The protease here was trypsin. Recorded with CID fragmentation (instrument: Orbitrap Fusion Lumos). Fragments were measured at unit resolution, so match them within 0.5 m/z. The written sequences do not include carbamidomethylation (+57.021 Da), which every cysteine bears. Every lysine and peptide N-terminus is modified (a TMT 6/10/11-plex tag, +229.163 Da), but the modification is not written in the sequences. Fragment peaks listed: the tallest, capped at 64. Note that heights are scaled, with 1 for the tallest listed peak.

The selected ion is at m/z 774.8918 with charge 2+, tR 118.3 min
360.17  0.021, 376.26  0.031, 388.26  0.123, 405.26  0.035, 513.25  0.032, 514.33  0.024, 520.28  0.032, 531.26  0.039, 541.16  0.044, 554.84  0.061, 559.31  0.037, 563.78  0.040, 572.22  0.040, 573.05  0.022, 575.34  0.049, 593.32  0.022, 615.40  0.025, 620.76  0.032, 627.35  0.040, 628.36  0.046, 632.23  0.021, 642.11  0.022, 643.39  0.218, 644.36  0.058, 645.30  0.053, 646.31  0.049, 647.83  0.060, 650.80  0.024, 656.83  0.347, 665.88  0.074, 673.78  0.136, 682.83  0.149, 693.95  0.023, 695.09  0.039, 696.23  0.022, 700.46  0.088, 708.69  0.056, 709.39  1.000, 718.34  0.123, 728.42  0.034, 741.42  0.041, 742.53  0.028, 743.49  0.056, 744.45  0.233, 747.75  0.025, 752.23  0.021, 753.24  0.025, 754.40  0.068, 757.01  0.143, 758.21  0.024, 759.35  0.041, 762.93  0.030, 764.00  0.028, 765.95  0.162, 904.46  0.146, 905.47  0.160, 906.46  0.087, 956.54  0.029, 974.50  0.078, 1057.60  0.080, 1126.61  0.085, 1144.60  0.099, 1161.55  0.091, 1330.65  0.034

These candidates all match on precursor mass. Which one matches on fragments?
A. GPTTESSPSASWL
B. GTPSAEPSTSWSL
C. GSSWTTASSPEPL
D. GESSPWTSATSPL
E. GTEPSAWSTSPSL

Answer: B
Matches among the b and y ions: 4 for A, 11 for B, 2 for C, 2 for D and 3 for E.

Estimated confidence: 0.99
Matched peaks: {"405.26": "y3", "593.32": "y5", "906.46": "y8", "1161.55": "y11", "388.26": "b2", "643.39": "b5", "956.54": "b8", "1057.60": "b9", "1144.60": "b10", "1330.65": "b11", "575.34": "y5-H2O", "759.35": "y7-H2O", "754.40": "b6-H2O", "1126.61": "b10-H2O", "360.17": "a2", "615.40": "a5", "744.45": "a6", "765.95": "p-H2O++", "644.36": "b5 M+1"}